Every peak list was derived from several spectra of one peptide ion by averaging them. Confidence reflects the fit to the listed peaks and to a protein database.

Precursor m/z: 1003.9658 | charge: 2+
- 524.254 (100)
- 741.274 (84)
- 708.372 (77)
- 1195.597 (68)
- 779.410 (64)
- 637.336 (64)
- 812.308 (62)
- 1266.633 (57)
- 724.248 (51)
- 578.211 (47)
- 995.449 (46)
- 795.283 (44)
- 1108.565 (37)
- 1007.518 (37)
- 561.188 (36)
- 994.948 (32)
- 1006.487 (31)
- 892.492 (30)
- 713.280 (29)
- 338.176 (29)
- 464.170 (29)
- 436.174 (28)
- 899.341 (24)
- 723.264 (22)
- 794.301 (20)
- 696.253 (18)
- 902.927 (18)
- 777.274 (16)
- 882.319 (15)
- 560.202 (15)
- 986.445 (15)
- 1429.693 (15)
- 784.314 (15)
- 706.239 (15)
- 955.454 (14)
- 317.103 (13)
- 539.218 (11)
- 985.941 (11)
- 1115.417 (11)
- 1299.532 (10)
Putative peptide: SDGGFNYASTDLAALWYR (secure)
Calculated monoisotopic mass: 2005.9170 Da
Interpreted peaks:
338.18 y2
524.25 y3
637.34 y4
708.37 y5
779.41 y6
892.49 y7
1007.52 y8
1108.57 y9
1195.60 y10
1266.63 y11
1429.69 y12
902.93 y16 2+
317.10 b4
464.17 b5
578.21 b6
741.27 b7
812.31 b8
899.34 b9
1115.42 b11
1299.53 b13
560.20 b6-H2O
561.19 b6-NH3
723.26 b7-H2O
724.25 b7-NH3
794.30 b8-H2O
795.28 b8-NH3
882.32 b9-NH3
436.17 a5
713.28 a7
784.31 a8
994.95 p-H2O 2+
995.45 p-NH3 2+

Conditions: The sample was obtained from Zea mays. Fragmentation | CID.